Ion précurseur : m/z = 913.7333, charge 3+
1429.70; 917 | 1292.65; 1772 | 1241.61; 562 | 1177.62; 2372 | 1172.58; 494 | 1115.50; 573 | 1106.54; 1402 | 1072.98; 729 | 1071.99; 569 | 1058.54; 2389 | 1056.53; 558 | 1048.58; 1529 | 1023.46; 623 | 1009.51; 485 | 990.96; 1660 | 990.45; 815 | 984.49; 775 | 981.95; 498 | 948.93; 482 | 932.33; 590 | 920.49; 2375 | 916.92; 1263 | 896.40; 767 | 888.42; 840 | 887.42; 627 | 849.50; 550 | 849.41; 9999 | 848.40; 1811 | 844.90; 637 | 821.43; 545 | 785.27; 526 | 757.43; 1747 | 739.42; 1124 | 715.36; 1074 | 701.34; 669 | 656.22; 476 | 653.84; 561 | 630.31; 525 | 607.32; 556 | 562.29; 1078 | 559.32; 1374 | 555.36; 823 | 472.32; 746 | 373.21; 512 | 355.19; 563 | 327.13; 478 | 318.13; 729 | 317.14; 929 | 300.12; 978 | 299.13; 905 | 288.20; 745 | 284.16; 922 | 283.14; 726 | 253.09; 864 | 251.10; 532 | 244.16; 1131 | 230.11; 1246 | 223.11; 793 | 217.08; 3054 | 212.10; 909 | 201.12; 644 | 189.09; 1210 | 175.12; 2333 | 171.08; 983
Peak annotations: 175.12 (y1) | 288.20 (y2) | 472.32 (y4) | 821.43 (y6) | 984.49 (y7) | 1241.61 (y9) | 948.93 (y16++) | 217.08 (b2) | 318.13 (b3) | 555.36 (y5-CH4SO) | 757.43 (y6-CH4SO) | 920.49 (y7-CH4SO) | 1048.58 (y8-CH4SO) | 1177.62 (y9-CH4SO) | 1292.65 (y10-CH4SO) | 1429.70 (y11-CH4SO) | 916.92 (y16-CH4SO++) | 300.12 (b3-H2O) | 189.09 (a2)
Candidate: TDTQSYFGSGSDHDEKYW(+15.99)M(+15.99)ALLR [40%]
Neutral mass: 2738.178 Da

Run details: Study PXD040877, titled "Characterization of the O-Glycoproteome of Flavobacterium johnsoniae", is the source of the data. The analysed material came from Flavobacterium johnsoniae UW101. Recorded for this sample: strain: UW101; material: soluble fraction; extract: SDS-PAGE gel bands, trypsin digest. Digestion of the proteins employed trypsin. Note that the instrument was Orbitrap Fusion Lumos.